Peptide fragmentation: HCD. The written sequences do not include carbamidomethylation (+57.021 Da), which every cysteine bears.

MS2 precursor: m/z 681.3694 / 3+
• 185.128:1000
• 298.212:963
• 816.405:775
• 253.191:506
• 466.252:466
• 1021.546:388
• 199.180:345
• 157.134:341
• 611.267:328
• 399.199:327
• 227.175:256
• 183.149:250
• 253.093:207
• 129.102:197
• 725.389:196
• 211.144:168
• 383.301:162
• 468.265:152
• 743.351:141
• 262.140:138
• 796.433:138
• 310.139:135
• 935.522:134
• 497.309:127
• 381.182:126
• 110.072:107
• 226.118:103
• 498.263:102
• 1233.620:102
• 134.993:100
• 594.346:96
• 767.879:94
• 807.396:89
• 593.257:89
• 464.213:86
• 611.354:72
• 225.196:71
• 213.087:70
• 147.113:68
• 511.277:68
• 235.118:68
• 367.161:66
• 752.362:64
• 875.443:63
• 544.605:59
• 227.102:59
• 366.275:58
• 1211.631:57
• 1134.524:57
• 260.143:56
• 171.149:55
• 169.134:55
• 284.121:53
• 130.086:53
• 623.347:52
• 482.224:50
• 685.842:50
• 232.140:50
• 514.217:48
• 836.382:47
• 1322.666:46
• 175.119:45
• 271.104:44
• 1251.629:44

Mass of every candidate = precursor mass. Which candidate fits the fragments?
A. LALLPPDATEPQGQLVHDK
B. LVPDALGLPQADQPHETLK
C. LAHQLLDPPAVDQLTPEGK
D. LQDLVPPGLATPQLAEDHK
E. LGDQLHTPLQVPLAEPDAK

LALLPPDATEPQGQLVHDK, choice A. Matched b and y ions per candidate: 14 for A, 1 for B, 2 for C, 2 for D and 1 for E.

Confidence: 99%
Assignments: {"b2+": 185.128, "b3+": 298.212, "y15++": 816.405, "b10+": 1021.546, "int. LL-CO": 199.180, "a2+": 157.134, "int. PPDATE": 611.267, "y3+": 399.199, "int. LL": 227.175, "int. LP-CO": 183.149, "int. HD": 253.093, "y1-H2O+": 129.102, "int. LP": 211.144, "y2+": 262.140, "y7+": 796.433, "int. PPD": 310.139, "imm(H)": 110.072, "int. PQ": 226.118, "y4+": 498.263, "y11-H2O+": 1233.620, "y14++": 767.879, "y15-H2O++": 807.396, "y5+": 611.354, "int. PD": 213.087, "y1+": 147.113, "y9++": 511.277, "int. EP": 227.102, "y1-NH3+": 130.086, "int. PQGQLV": 623.347, "int. PPDAT": 482.224, "int. PDATE": 514.217, "y12+": 1322.666, "y11+": 1251.629}